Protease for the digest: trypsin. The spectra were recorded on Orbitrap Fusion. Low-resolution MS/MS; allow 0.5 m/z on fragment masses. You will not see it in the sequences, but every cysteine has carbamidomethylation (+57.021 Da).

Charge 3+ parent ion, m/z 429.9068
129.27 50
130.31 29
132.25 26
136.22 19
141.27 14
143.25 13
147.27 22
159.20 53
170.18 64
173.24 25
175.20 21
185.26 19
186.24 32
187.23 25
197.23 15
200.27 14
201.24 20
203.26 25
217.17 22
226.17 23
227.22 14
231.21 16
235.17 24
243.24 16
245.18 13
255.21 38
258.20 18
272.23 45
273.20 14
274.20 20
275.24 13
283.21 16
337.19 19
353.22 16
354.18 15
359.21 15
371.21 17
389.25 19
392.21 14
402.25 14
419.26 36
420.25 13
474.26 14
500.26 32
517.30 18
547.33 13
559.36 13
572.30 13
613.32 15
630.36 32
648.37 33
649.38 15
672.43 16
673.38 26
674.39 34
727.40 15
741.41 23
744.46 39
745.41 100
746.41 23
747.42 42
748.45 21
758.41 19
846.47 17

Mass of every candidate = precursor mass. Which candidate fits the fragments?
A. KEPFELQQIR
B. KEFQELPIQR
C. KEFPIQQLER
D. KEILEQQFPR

Option D, KEILEQQFPR.

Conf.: probable
Peak assignments: 175.20 [y1 +R]; 272.23 [y2 +P]; 419.26 [y3 +F]; 547.33 [y4 +Q]; 258.20 [b2 +KE]; 186.24 [b3 2+ +I]; 613.32 [b5 +LE]; 741.41 [b6 +Q]; 353.22 [b3-H2O]; 371.21 [b3 or b6 2+]; 420.25 [y3 13C]